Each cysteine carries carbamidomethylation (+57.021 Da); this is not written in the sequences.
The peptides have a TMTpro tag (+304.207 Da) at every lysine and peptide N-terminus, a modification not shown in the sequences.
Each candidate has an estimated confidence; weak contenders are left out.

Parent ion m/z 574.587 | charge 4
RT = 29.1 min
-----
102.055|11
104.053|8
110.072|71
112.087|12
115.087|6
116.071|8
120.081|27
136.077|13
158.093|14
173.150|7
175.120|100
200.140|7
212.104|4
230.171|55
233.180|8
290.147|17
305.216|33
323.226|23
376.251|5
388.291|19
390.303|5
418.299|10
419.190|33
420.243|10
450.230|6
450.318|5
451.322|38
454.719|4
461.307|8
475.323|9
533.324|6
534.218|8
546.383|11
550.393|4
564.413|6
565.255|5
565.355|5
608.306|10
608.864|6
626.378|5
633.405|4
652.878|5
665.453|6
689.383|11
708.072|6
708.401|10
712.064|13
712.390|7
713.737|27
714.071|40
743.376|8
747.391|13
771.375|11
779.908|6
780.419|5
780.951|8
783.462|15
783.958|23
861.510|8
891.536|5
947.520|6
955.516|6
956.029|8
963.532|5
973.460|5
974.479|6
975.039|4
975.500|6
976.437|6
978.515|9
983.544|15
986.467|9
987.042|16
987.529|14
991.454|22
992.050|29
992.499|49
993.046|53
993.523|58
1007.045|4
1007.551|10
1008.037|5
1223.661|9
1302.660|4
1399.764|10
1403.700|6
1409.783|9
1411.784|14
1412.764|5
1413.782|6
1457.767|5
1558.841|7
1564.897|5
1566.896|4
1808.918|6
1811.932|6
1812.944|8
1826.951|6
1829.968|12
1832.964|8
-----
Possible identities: {"KTSFGSLKDEDR": "99%"}
Molecular formula: C82[13C]21H170N20[15N]6O31
Bond coverage: 8 of 11
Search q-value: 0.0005
Protein's organism: Mus musculus
Neutral mass: 2294.319 Da
Matched peaks:
m/z 102.055: Imm-E
m/z 112.087: Imm-R-NH3
m/z 120.081: Imm-F
m/z 158.093: y1-NH3
m/z 175.120: y1
m/z 290.147: y2
m/z 305.216: tag ion
m/z 419.190: y3
m/z 534.218: y4
m/z 608.864: b6(2+)
m/z 779.908: y11(2+)
m/z 1223.661: y8
m/z 1457.767: y10

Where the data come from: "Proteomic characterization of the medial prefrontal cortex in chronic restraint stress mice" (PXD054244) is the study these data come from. The origin of the sample is Mus musculus. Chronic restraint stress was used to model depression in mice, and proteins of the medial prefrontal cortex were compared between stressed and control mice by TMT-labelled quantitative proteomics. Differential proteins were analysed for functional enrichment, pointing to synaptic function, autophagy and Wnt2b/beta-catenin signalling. Sample details: material: medial prefrontal cortex. The proteins were cleaved with trypsin. Mass spectrometer: Orbitrap Fusion Lumos.